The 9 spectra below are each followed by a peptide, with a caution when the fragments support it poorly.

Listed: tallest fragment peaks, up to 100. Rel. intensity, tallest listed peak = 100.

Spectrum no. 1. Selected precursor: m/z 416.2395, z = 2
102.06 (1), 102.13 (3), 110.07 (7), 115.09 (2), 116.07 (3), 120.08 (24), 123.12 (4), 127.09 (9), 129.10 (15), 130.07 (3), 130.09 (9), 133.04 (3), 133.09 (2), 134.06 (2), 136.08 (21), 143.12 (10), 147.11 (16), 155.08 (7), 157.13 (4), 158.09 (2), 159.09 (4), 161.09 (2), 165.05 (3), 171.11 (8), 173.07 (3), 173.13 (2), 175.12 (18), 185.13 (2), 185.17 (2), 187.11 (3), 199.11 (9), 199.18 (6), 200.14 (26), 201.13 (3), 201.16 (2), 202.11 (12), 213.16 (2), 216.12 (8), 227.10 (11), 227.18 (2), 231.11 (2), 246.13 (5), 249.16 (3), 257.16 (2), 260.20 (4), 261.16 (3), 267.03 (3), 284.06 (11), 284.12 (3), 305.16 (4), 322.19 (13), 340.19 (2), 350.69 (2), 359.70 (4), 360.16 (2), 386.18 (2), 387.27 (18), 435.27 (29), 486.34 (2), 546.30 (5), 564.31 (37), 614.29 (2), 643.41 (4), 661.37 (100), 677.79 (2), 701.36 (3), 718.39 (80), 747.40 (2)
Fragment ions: 102.06 [imm(E)]; 120.08 [imm(F)]; 127.09 [internal GP-CO]; 143.12 [a2]; 155.08 [internal GP]; 158.09 [y1-NH3]; 171.11 [b2]; 175.12 [y1]; 199.11 [internal PE-CO]; 227.10 [internal PE]; 261.16 [internal LF]; 284.12 [internal GPE]; 305.16 [y2-NH3]; 322.19 [y2]; 340.19 [internal PEL]; 350.69 [y6-H2O++]; 359.70 [y6++]; 435.27 [y3]; 546.30 [y4-H2O]; 564.31 [y4]; 661.37 [y5]; 701.36 [y6-NH3]; 718.39 [y6]
Peptide: IGPELFR
Probability: 98%

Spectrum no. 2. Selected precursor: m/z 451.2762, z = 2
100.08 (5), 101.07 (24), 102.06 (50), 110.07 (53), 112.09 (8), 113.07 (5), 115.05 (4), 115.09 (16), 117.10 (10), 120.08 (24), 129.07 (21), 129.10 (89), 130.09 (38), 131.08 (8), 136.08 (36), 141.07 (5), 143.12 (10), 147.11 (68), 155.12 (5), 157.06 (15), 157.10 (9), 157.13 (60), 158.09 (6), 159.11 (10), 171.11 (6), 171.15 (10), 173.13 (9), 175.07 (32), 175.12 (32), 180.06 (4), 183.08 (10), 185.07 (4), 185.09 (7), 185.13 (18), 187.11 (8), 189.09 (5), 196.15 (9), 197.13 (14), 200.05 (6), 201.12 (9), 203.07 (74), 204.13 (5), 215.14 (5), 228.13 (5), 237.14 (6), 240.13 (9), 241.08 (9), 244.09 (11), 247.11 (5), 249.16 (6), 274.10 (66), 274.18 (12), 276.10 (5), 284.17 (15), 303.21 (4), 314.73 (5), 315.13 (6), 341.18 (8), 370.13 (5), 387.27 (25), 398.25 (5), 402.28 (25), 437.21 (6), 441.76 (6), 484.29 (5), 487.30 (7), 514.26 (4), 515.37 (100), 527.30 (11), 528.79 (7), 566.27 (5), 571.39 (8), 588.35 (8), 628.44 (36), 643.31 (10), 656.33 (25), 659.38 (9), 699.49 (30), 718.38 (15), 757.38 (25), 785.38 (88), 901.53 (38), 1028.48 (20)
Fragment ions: 112.09 [imm(R-NH3)]; 129.10 [y1-H2O]; 130.09 [y1-NH3]; 147.11 [y1]; 175.07 [a2]; 203.07 [b2]; 274.10 [b3]; 303.21 [y2]; 314.73 [y5++]; 402.28 [y3]; 515.37 [y4]; 628.44 [y5]; 699.49 [y6]
Peptide: SDAIIVRK
Probability: 90%

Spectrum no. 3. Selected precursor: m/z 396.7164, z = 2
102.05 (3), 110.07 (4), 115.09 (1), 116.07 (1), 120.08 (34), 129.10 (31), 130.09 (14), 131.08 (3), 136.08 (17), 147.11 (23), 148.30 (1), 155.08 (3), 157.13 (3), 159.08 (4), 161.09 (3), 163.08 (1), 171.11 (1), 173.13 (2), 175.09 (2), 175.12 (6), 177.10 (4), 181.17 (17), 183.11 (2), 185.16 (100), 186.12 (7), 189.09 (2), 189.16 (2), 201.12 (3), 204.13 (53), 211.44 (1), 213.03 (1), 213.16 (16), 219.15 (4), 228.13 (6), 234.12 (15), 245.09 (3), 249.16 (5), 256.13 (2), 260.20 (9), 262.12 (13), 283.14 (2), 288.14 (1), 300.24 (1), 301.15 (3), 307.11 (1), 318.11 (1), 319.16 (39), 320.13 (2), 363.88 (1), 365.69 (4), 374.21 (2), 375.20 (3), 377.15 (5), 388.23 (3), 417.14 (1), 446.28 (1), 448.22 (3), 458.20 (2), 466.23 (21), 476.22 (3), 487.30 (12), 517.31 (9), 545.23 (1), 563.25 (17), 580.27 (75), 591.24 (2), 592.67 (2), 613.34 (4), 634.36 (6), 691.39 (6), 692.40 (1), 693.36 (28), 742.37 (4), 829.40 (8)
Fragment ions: 120.08 [imm(F)]; 129.10 [y1-H2O]; 130.09 [y1-NH3]; 147.11 [y1]; 185.16 [a2]; 186.12 [y2-H2O]; 204.13 [y2]; 213.16 [b2]; 228.13 [internal IN]; 234.12 [internal NF-CO]; 262.12 [internal NF]; 301.15 [y3-H2O]; 319.16 [y3]; 320.13 [internal FDG]; 377.15 [internal NFD]; 448.22 [y4-H2O]; 466.23 [y4]; 563.25 [y5-NH3]; 580.27 [y5]; 693.36 [y6]
Peptide: VINFDGK
Probability: 95%

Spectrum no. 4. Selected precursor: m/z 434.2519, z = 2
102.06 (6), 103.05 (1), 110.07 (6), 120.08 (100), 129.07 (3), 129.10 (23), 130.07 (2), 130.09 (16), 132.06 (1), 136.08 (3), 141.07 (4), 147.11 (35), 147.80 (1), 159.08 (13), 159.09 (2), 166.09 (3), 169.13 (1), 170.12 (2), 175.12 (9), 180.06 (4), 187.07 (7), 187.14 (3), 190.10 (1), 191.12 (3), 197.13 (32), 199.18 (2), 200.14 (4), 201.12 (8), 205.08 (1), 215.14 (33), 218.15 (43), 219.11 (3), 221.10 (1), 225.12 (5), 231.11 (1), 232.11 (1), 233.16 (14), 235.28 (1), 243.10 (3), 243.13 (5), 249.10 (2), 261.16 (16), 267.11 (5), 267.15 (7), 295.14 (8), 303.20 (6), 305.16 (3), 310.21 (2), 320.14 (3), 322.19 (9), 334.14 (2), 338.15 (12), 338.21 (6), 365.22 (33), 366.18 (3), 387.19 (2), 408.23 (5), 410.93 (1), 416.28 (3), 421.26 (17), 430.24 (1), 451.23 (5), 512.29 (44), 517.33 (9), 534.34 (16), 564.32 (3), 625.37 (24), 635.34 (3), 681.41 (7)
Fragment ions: nothing assigned
Peptide: no reliable match

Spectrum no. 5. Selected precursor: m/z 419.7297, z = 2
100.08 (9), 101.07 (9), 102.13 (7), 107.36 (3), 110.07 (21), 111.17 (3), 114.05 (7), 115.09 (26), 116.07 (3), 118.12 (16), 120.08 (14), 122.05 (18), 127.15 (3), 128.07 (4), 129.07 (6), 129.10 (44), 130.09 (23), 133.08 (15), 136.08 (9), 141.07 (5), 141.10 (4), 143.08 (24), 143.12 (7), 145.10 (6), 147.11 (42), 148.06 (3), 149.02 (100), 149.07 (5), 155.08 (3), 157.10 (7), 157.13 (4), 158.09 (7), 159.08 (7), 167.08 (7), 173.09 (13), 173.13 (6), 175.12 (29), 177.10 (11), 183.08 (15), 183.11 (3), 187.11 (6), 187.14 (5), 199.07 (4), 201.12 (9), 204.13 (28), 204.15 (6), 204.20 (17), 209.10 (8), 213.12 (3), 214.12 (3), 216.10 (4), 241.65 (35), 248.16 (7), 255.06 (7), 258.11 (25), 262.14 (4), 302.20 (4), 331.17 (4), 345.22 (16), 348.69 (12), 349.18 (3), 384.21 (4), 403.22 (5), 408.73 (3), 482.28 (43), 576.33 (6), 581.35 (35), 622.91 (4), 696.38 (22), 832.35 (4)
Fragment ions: 110.07 [imm(H)]; 115.09 [a2]; 143.08 [b2]; 158.09 [y1-NH3]; 175.12 [y1]; 241.65 [y4++]; 258.11 [b3]; 345.22 [y3]; 348.69 [y6++]; 384.21 [y7++]; 482.28 [y4]; 581.35 [y5]; 696.38 [y6]
Peptide: AADVHAVR
Probability: 90%

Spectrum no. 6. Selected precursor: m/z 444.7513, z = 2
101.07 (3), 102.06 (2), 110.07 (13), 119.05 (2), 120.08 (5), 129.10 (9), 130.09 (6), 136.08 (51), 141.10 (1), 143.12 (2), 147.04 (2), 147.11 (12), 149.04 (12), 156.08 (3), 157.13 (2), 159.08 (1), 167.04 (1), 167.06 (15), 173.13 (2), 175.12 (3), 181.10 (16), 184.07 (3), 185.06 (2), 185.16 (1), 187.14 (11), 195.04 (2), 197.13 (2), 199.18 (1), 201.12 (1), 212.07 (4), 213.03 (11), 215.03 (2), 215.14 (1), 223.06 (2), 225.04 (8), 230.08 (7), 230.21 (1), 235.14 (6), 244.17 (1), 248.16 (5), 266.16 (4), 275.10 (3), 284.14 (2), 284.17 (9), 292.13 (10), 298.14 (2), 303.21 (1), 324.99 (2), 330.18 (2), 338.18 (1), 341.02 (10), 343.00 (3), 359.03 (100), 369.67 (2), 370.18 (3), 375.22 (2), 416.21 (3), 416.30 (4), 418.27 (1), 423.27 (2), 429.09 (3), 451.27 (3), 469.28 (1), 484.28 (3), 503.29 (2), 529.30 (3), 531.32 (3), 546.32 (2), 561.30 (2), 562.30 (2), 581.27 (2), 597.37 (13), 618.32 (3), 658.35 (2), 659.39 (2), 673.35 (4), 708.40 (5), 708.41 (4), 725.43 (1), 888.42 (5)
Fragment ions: 101.07 [imm(Q)]; 110.07 [imm(H)]; 129.10 [y1-H2O]; 130.09 [y1-NH3]; 136.08 [imm(Y)]; 147.11 [y1]; 266.16 [y2-H2O]; 275.10 [b2-NH3]; 284.17 [y2]; 292.13 [b2]; 338.18 [internal SIH]; 451.27 [internal LSIH]; 484.28 [y4]; 597.37 [y5]; 708.41 [y6-NH3]; 725.43 [y6]
Peptide: YQLSIHK
Probability: 85%

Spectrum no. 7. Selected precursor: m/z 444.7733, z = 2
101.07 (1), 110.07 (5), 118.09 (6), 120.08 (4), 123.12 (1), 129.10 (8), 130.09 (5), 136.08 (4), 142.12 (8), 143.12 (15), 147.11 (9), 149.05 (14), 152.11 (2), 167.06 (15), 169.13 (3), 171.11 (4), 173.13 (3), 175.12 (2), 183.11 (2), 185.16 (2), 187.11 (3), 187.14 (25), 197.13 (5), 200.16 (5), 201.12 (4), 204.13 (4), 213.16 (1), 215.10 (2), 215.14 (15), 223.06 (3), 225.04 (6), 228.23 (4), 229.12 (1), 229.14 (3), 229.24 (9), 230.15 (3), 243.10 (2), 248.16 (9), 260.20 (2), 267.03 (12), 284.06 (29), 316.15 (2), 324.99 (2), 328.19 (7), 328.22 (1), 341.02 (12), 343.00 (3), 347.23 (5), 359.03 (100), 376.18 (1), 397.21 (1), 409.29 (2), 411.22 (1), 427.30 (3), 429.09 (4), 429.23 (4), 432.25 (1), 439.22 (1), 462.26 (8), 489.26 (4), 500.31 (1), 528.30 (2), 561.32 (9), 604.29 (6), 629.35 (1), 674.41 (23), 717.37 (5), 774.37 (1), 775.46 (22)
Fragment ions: 129.10 [y1-H2O]; 130.09 [y1-NH3]; 147.11 [y1]; 187.14 [a2]; 197.13 [b2-H2O]; 215.14 [b2]; 230.15 [y2-H2O]; 248.16 [y2]; 316.15 [internal DVT]; 328.19 [internal LVD]; 328.22 [b3]; 347.23 [y3]; 429.23 [internal TLVD]; 462.26 [y4]; 561.32 [y5]; 674.41 [y6]; 775.46 [y7]
Peptide: ITLVDVTK
Probability: 99%

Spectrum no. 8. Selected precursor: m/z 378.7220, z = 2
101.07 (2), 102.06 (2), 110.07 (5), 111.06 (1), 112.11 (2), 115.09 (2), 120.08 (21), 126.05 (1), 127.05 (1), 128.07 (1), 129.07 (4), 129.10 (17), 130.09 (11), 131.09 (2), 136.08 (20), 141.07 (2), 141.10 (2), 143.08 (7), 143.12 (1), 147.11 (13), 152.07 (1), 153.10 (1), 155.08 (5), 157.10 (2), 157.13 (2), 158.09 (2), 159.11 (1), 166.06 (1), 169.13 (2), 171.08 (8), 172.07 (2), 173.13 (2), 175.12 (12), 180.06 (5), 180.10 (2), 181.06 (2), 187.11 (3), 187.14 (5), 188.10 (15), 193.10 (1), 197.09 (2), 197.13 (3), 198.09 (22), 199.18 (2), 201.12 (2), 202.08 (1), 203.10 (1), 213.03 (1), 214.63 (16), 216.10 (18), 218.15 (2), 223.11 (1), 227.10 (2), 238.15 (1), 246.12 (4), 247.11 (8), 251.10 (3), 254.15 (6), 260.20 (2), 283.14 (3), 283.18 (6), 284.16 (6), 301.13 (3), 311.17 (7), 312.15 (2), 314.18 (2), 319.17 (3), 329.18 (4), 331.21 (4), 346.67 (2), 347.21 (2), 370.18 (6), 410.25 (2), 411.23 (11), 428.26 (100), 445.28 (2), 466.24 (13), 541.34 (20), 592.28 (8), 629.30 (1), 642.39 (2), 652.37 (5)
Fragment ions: 129.10 [internal GV-CO]; 155.08 [internal PG]; 157.10 [internal GV]; 158.09 [y1-NH3]; 175.12 [y1]; 188.10 [a2]; 198.09 [b2-H2O]; 214.63 [y4++]; 216.10 [b2]; 254.15 [internal PGV]; 311.17 [b3-H2O]; 312.15 [b3-NH3]; 314.18 [y3-NH3]; 329.18 [b3]; 331.21 [y3]; 410.25 [y4-H2O]; 411.23 [y4-NH3]; 428.26 [y4]; 541.34 [y5]; 642.39 [y6]
Peptide: NTIPGVR
Probability: 75%

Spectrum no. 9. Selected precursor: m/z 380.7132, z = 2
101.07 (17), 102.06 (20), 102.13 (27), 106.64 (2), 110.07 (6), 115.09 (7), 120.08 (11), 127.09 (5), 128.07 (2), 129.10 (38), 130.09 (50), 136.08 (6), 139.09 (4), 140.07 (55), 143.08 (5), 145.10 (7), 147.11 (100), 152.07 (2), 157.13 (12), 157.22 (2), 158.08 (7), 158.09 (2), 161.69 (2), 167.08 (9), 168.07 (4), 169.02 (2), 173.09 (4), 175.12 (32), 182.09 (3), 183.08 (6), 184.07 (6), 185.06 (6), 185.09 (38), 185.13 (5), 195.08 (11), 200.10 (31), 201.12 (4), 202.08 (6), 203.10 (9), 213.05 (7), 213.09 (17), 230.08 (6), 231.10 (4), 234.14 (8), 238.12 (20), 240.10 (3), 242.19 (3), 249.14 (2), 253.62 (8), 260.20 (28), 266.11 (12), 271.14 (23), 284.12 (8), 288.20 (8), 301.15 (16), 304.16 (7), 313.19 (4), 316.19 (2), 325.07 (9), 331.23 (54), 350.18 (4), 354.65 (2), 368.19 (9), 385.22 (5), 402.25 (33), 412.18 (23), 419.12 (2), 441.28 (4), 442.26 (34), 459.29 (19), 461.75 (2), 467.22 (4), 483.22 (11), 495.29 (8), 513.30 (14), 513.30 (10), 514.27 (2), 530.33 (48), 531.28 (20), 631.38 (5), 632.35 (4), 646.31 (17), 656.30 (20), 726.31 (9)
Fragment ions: 101.07 [imm(Q)]; 102.06 [a1]; 129.10 [y1-H2O]; 130.09 [y1-NH3]; 147.11 [y1]; 203.10 [a2]; 213.09 [b2-H2O]; 231.10 [b2]; 242.19 [y2-H2O]; 260.20 [y2]; 271.14 [internal AQA]; 284.12 [b3-H2O]; 301.15 [internal TAQ]; 313.19 [internal QAL]; 316.19 [y6++]; 331.23 [y3]; 412.18 [b4-H2O]; 441.28 [y4-H2O]; 442.26 [y4-NH3]; 459.29 [y4]; 483.22 [b5-H2O]; 513.30 [y5-NH3]; 530.33 [y5]; 631.38 [y6]
Peptide: ETAQALK
Probability: 50%
Also possible: ETAQAIK - 50%
The I/L forms fit the peaks equally well.

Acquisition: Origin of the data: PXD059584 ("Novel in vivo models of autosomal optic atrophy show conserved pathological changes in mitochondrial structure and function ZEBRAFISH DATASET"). This sample is of Danio rerio origin. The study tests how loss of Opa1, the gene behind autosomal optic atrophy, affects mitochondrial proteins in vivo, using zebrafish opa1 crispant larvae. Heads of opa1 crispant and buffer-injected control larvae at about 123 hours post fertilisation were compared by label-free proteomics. Conditions of this sample: material: larval heads. The proteins underwent trypsin digestion. The experiment used Q Exactive as its mass spectrometer. Processing: isotope clusters collapsed and converted to charge 1; other peaks left as measured.